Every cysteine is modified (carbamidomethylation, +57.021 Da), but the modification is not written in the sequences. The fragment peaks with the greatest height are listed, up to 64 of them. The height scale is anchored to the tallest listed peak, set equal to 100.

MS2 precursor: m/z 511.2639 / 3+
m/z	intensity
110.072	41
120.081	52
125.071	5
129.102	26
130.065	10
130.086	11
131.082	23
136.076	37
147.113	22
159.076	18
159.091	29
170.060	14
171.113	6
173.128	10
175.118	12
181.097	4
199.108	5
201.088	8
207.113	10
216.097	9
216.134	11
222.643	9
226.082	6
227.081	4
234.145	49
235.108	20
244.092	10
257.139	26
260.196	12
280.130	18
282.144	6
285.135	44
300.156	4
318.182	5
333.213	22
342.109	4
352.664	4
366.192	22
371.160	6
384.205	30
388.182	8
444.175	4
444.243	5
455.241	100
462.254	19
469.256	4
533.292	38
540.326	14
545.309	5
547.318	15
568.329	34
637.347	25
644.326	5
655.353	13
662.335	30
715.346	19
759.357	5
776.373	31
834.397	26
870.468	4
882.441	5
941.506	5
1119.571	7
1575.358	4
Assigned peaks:
y1 +K	147.11
y2 +S	234.15
y3 +V	333.21
y4 +E	462.25
y5 +A	533.29
y6 +E	662.34
y7 +N	776.37
b2 +HF	285.14
b3 +V	384.21
b4 +A	455.24
b5 +L	568.33
b6 +S	655.35
y1-H2O	129.10
y1-NH3	130.09
y2-H2O	216.13
y4-H2O	444.24
y6-H2O	644.33
y7-NH3	759.36
b3-H2O	366.19
b6-H2O	637.35
a2	257.14
a5	540.33
VA internal	171.11
EA internal	201.09
TN internal	216.10
NE-H2O internal	226.08
NE internal	244.09
AEV-H2O internal	282.14
AEV internal	300.16
FVA internal	318.18
NEAE internal	444.18
immonium H	110.07
immonium F	120.08
First choice: HFVALSTNEAEVSK (confidence 99%)
Monoisotopic mass: 1530.7678 Da
Bond coverage: 12 of 13
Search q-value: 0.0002
Order not shown by the fragments: H1-F2

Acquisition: Sample source (organism): Verticillium dahliae JR2. The sample: strain: JR2; material: mycelium; medium: simulated xylem medium; time: 2 days; extract: GFP pull-down eluate. Peptides were generated by digestion with trypsin. MS instrument: Q Exactive HF. Multiply charged fragments may be listed at their singly charged m/z, since the data were charge-deconvoluted.